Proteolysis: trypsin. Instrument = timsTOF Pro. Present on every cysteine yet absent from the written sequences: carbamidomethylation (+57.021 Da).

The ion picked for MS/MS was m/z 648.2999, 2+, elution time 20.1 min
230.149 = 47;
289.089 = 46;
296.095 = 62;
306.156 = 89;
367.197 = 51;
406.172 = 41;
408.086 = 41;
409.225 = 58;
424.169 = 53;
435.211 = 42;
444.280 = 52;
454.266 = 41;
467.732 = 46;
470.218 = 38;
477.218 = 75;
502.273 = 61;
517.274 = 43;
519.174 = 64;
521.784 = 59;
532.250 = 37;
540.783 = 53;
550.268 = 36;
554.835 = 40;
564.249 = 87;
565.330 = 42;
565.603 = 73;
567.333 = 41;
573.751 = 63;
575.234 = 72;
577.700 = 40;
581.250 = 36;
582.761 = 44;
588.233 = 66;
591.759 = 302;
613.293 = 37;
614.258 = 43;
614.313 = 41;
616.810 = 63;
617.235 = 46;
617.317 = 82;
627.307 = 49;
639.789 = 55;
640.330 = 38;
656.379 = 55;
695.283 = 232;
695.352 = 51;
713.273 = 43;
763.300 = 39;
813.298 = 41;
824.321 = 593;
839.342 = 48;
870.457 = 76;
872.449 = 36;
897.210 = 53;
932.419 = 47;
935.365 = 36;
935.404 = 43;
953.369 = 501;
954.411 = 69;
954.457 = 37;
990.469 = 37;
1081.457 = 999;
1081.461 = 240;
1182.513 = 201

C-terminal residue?
That is arginine (R).

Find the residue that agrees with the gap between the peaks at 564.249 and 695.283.
A residue mass of 131.040, that of methionine (M), matches the observed gap of 131.034.

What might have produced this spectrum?
ITKEEMEEMR, probability 0.99

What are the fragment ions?
230.149 [internal-TK]; 306.156 [y2+]; 454.266 [b4-H2O+]; 519.174 [internal-EEME]; 564.249 [y4+]; 582.761 [y9-H2O++]; 591.759 [y9++]; 639.789 [p-NH3++]; 695.283 [y5+]; 824.321 [y6+]; 935.365 [y7-H2O+]; 953.369 [y7+]; 1081.461 [y8+]; 1182.513 [y9+]

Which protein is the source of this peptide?
Plastin-3 (pls3, A0A8D0AUY4, Sander lucioperca), residues 9 to 18.